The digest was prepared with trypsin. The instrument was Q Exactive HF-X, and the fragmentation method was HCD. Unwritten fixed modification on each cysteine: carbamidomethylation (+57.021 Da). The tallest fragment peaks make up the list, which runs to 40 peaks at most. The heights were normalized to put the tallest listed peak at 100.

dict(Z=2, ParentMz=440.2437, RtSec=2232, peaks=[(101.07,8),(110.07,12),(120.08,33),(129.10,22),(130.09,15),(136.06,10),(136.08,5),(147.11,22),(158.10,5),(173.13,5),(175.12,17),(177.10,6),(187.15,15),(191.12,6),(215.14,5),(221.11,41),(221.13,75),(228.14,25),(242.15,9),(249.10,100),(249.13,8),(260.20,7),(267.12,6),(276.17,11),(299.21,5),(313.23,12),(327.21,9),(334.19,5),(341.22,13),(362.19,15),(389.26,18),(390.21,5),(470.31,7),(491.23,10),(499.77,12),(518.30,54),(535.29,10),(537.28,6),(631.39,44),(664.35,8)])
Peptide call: (pyro)-QHIELTR (99%)
PTMs: cyclisation to pyroglutamate on the N-terminus; Formula: C38H62N12O12; Theoretical neutral mass: 878.4610 Da; Mass error: +13.4 ppm
Labelled peaks: {"101.07": "Imm-Q", "110.07": "Imm-H", "158.10": "y1-NH3+", "175.12": "y1+", "187.15": "LT-CO internal", "215.14": "LT internal", "221.11": "a2+", "249.10": "b2+", "276.17": "y2+", "334.19": "a3+", "362.19": "b3+", "389.26": "y3+", "491.23": "b4+", "518.30": "y4+", "631.39": "y5+"}